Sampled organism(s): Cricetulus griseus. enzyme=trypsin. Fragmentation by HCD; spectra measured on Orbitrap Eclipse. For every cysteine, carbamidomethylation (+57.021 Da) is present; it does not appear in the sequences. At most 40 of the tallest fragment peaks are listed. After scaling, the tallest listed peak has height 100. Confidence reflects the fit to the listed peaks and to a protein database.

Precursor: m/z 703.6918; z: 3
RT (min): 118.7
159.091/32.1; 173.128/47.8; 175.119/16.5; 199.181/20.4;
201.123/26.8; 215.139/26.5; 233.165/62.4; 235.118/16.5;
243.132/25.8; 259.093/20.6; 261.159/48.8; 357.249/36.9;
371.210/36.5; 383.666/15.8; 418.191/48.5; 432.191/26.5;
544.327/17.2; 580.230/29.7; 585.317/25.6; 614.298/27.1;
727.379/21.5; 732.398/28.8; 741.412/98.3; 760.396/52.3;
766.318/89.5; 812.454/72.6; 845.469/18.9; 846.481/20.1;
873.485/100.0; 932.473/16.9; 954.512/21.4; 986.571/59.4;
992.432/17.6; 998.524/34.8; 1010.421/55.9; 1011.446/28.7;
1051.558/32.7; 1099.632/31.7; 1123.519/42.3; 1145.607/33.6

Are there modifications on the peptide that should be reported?
No, none to report.

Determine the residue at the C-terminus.
K, lysine.

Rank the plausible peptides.
HPESEWPFLIITDHFLK
Confidence: 90%

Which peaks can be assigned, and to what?
immonium W 159.091, b2 235.118, b6^2+ 383.666, b7^2+ 432.191, y4 544.327, b5 580.230, y6 760.396, b6 766.318, y7 873.485, y8 986.571, b8-18 992.432, b8 1010.421, y9 1099.632, b9 1123.519